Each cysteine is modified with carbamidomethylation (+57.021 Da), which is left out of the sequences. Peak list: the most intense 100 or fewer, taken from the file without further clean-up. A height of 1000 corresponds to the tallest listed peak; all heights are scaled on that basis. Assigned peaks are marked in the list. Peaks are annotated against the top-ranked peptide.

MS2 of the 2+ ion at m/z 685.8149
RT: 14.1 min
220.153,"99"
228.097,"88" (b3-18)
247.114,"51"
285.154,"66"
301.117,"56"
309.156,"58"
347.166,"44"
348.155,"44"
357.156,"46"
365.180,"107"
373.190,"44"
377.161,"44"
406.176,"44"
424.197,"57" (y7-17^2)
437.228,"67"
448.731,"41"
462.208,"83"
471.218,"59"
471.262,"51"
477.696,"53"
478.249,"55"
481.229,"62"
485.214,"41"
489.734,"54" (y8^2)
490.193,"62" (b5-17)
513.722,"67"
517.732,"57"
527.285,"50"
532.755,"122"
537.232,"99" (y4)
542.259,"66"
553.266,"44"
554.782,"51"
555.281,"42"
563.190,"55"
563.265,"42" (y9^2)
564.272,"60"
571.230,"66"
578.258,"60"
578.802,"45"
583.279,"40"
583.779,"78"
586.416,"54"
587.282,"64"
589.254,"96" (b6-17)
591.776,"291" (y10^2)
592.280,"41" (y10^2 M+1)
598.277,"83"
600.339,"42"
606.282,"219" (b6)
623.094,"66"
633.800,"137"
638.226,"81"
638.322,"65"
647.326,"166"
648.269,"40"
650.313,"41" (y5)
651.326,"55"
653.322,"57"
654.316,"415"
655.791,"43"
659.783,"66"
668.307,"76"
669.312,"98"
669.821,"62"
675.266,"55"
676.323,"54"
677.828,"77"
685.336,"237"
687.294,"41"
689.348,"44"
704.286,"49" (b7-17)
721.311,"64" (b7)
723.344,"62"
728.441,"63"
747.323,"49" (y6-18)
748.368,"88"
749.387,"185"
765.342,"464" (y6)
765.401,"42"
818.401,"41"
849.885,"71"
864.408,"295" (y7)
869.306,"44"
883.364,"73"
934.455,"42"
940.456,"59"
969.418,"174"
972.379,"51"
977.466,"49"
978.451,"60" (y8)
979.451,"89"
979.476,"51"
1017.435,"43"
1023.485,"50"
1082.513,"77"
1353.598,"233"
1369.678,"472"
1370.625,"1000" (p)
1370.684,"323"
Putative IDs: {"TSGFNVDLNM(+15.99)EK": "confident"}
PTMs: oxidation on M10 | Elemental formula: C57H91N15O22S | Theoretical neutral mass: 1369.6184 Da | Matched intensity: 32% | Cleavages seen: 7 of 11 | Source protein: Glucosidase 2 subunit beta (GTB1, Q04924) | Taxon: Saccharomyces cerevisiae | Neutral mass: 1369.615 Da

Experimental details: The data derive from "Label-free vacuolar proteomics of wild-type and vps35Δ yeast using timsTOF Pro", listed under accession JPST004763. The sample is from Saccharomyces cerevisiae. For digestion, trypsin was used. Acquisition was done on timsTOF Pro.